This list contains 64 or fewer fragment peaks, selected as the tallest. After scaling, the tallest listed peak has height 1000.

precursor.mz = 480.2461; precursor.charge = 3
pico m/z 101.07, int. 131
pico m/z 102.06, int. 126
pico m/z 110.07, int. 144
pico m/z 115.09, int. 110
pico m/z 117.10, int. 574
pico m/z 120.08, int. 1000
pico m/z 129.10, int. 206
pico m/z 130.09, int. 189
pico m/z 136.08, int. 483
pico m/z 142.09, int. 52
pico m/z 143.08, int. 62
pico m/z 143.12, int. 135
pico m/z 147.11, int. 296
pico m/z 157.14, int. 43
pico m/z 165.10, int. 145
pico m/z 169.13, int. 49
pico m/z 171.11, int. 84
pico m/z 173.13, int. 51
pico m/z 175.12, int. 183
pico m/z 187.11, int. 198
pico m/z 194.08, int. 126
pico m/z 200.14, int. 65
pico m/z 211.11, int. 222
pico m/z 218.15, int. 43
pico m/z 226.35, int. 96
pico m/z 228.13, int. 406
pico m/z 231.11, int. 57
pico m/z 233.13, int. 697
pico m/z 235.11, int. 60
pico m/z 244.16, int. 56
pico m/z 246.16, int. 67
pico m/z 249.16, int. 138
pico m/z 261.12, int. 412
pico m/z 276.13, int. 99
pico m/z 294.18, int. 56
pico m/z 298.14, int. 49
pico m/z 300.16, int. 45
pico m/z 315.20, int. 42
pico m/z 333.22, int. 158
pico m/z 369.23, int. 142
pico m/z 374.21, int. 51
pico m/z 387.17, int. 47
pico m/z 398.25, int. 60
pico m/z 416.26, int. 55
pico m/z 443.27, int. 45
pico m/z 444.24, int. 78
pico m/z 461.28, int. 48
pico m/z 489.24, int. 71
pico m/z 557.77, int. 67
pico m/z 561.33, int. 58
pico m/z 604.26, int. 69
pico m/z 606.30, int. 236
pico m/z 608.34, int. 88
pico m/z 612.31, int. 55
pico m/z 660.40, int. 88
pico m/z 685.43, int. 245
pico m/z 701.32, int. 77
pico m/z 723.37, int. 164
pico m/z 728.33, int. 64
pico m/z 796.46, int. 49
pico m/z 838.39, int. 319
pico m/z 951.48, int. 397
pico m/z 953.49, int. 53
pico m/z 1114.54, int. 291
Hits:
- VQPYLDDFQK(+58.01)K, moderate
Assignments:
147.11,y1
333.22,y2
461.28,y3
608.34,y4
723.37,y5
838.39,y6
951.48,y7
1114.54,y8
557.77,y8^2+
606.30,y9^2+
228.13,b2
129.10,y1-18
130.09,y1-17
315.20,y2-18
444.24,y3-17
211.11,b2-17
200.14,a2
233.13,internal PY-28
261.12,internal PY
276.13,internal FQ
374.21,internal PYL
489.24,internal PYLD
604.26,internal PYLDD
101.07,immonium Q
120.08,immonium F
136.08,immonium Y

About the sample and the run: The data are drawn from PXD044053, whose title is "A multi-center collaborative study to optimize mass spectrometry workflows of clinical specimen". The origin of the sample is Homo sapiens. Digest: trypsin. These are HCD spectra.